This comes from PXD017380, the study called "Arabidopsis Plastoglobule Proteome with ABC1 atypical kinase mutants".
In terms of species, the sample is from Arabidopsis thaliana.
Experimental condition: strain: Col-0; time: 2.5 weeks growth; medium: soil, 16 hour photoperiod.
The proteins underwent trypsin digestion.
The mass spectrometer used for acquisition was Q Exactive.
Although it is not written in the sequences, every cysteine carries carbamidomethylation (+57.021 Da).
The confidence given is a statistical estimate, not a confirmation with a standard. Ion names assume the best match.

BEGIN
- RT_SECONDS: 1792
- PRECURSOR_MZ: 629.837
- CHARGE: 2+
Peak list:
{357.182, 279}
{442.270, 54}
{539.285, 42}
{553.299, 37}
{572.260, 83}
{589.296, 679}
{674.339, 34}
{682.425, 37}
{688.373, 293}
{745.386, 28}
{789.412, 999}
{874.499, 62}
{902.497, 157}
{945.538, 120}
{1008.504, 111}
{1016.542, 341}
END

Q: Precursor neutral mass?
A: Taking the proton mass 1.00728 off the m/z and then multiplying by 2 gives 1257.659 Da.

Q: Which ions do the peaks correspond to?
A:
357.182 b3
553.299 b5-H2O
589.296 y5
789.412 y7
902.497 y8
1016.542 y9

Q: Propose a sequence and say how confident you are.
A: LENITVPTDTR
Confidence: 0.99